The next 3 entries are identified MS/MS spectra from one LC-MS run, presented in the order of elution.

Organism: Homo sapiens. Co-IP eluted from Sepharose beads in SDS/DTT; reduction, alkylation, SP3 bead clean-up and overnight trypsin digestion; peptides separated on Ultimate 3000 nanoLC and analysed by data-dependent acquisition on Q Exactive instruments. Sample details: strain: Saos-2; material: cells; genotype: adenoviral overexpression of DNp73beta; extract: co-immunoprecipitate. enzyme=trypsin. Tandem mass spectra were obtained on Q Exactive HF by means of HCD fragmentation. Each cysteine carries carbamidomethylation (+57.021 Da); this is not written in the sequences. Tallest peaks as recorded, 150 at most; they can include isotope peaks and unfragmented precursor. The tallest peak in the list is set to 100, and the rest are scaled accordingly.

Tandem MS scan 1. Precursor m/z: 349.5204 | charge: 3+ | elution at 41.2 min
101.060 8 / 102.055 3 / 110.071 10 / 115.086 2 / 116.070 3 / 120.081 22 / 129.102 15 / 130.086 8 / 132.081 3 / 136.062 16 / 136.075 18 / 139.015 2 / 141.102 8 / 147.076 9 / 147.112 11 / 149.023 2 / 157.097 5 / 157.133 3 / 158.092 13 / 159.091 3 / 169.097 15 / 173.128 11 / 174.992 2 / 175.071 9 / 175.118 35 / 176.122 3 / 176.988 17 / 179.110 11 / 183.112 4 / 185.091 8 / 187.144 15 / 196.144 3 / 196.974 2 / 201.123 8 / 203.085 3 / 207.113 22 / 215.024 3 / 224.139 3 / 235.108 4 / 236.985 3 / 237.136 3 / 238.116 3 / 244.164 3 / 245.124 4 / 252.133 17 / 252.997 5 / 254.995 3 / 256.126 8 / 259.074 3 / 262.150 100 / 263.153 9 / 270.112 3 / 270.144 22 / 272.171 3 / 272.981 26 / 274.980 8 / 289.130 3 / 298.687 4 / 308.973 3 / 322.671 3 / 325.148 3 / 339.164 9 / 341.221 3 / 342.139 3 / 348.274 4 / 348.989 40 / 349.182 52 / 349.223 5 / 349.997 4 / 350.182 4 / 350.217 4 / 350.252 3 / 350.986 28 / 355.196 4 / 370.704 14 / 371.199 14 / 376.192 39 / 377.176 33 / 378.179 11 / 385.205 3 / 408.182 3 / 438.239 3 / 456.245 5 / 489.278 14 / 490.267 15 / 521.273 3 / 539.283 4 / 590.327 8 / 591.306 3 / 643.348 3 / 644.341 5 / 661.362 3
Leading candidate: LSSPATLN(deam)SR
Confidence: 85%
Lower-ranked matches: LSSPATLNSR with an M+1 precursor, 5%
PTMs: deamidation on N8
Mass error: -1.0 ppm
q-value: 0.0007
Order not fixed by the main ion series: L1-S2, S3-P4
Matched peaks for the leading candidate:
* 158.09 = y1-NH3
* 173.13 = a2
* 175.12 = y1
* 176.12 = y1 iso1
* 183.11 = b2-H2O
* 201.12 = b2
* 238.12 = internal SPA-H2O
* 245.12 = y2-NH3
* 256.13 = internal SPA
* 262.15 = y2
* 263.15 = y2 iso1
* 270.14 = b3-H2O
* 322.67 = y6-H2O++
* 371.20 = y7-H2O++
* 377.18 = y3
* 378.18 = y3 iso1
* 385.21 = b4
* 438.24 = b5-H2O
* 456.25 = b5
* 490.27 = y4
* 539.28 = b6-H2O
* 591.31 = y5
* 644.34 = y6-H2O

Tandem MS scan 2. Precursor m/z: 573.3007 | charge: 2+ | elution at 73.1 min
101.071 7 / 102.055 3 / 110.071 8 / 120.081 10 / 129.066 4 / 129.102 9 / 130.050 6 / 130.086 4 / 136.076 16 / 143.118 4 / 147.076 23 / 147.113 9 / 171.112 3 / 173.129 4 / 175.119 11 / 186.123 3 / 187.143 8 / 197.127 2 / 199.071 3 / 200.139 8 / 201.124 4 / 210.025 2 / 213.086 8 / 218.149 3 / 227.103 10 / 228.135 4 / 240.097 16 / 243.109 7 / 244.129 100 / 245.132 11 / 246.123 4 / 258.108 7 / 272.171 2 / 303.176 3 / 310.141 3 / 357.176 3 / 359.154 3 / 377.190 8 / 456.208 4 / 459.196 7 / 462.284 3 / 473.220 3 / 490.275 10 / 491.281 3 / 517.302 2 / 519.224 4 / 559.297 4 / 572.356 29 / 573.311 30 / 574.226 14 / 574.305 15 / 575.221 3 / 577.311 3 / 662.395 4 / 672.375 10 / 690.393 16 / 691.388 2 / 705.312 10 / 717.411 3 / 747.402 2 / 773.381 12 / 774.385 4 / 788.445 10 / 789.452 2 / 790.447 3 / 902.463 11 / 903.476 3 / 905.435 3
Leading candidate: APAHLSLPDPQ
Confidence: 99%
PTMs: none
Mass error: -0.7 ppm
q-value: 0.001
Order not fixed by the main ion series: A1-H4
Matched peaks:
* 101.07 = imm(Q)
* 110.07 = imm(H)
* 129.07 = y1-H2O
* 130.05 = y1-NH3
* 147.08 = y1
* 173.13 = internal LS-CO
* 201.12 = internal LS
* 213.09 = internal PD
* 227.10 = y2-NH3
* 244.13 = y2
* 245.13 = y2 iso1
* 310.14 = internal PDP
* 359.15 = y3
* 377.19 = b4
* 456.21 = y4
* 462.28 = a5
* 490.28 = b5
* 491.28 = b5 iso1
* 559.30 = b6-H2O
* 577.31 = b6
* 662.40 = a7
* 672.38 = b7-H2O
* 690.39 = b7
* 902.46 = b9

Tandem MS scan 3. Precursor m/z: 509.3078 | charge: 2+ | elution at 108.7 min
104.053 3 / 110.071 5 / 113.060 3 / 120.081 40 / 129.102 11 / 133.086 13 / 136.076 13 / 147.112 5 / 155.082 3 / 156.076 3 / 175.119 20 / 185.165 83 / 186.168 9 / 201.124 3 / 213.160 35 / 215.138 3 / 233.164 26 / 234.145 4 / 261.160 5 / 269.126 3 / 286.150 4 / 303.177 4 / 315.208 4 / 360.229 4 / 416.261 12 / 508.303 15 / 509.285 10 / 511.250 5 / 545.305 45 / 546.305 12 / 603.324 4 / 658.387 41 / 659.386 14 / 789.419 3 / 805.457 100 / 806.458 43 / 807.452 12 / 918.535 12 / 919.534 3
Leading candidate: VLFIELQR
Confidence: 99%
PTMs: none
Mass error: -0.8 ppm
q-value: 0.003
Order not fixed by the main ion series: none
Matched peaks:
* 120.08 = imm(F)
* 175.12 = y1
* 185.17 = a2
* 186.17 = a2 iso1
* 213.16 = b2
* 233.16 = internal LF-CO
* 261.16 = internal LF
* 286.15 = y2-NH3
* 303.18 = y2
* 360.23 = b3
* 416.26 = y3
* 545.31 = y4
* 546.31 = y4 iso1
* 658.39 = y5
* 659.39 = y5 iso1
* 805.46 = y6
* 806.46 = y6 iso1
* 918.54 = y7
* 919.53 = y7 iso1